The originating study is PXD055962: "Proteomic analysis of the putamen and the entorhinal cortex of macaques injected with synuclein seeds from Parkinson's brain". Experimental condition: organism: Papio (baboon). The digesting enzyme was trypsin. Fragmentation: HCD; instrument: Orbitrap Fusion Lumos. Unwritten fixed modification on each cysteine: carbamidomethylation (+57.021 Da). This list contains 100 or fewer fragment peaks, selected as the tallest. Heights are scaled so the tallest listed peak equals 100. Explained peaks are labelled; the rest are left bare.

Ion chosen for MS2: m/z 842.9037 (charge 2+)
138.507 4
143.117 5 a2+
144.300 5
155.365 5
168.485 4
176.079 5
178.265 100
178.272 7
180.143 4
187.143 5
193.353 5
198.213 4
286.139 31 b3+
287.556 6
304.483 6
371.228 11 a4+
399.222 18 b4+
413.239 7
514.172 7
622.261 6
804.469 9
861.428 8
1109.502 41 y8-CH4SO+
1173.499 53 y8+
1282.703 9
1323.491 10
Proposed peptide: AVDLIPWM(ox)EYEFR
Certainty: 90%
Mods: oxidation on M8 | Chemical formula: C79H113N17O22S | Calculated monoisotopic mass: 1683.7967 Da | Precursor mass error: -2.3 ppm | Bond coverage: 3 of 12 | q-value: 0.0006 | Residues the ladder does not order: A1-D3, P6-R13